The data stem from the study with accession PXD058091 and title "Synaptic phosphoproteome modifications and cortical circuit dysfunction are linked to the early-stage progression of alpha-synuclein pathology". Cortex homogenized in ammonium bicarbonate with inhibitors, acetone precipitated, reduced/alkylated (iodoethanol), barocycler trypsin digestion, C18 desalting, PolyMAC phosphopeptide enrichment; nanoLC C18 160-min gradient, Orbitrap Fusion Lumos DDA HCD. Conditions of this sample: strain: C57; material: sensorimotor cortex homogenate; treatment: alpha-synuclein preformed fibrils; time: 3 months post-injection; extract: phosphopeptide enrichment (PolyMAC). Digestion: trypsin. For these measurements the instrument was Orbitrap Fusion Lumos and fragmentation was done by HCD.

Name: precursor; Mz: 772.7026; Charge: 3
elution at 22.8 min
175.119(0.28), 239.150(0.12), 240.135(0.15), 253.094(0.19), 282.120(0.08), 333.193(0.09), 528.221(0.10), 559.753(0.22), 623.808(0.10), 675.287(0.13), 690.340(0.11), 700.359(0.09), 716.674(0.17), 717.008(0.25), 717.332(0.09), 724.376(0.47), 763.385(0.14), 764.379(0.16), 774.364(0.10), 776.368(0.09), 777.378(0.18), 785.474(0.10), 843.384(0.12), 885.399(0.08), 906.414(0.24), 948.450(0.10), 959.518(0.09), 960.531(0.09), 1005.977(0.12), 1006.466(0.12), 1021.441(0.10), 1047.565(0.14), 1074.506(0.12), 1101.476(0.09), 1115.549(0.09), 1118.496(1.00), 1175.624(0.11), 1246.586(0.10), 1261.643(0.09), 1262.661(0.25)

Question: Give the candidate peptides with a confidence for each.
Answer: APHDFQFVQKPDESGPHSHR [near certain, 99%]

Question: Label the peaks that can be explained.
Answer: 175.12: y(1), 253.09: internal-HD, 528.22: internal-HDFQ, 559.75: y(10)++, 623.81: y(11)++, 690.34: y(6), 716.67: y(18)+++, 717.01: y(18)+++ isotope, 777.38: y(7), 843.38: b(7), 906.41: y(8), 948.45: y(16)++, 1005.98: y(17)++, 1021.44: y(9), 1074.51: y(18)++, 1101.48: y(10)-NH3, 1118.50: y(10), 1246.59: y(11)